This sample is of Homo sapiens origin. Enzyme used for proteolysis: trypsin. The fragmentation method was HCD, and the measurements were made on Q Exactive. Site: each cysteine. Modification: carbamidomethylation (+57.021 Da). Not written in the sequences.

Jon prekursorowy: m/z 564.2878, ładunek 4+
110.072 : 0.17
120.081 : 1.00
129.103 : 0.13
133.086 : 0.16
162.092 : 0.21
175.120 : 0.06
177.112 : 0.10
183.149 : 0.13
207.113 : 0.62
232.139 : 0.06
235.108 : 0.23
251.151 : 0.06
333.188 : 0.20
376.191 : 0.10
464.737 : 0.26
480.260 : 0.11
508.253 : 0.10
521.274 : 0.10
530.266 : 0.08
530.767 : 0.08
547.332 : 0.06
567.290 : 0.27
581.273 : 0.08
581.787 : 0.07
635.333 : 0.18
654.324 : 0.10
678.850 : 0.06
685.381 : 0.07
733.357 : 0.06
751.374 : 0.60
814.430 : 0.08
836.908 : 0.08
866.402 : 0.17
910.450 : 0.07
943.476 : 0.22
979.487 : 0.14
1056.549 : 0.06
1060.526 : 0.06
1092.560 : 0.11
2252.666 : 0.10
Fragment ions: {"y1 +R": 175.12, "y2 +G": 232.14, "y3 +T": 333.19, "y4 +F": 480.26, "y5 +S": 567.29, "y6 +S": 654.32, "y7 +P": 751.37, "y7 2+": 376.19, "y8 +D": 866.40, "y9 +L": 979.49, "b2 +FS": 235.11, "b10 2+": 581.79, "a2": 207.11, "internal IH": 251.15, "imm. H": 110.07, "imm. F": 120.08}
Shortlist:
1. FSPIHSQLDHLLDPSSFTGR: near certain
Molecular formula: C101H152N28O31; Intensity explained: 60%; Protein match: Adenylosuccinate lyase (ADSL, P30566); Residues: 433-452; Measured neutral mass: 2253.122 Da; Order not fixed by the main ion series: F1-S2, P3-H10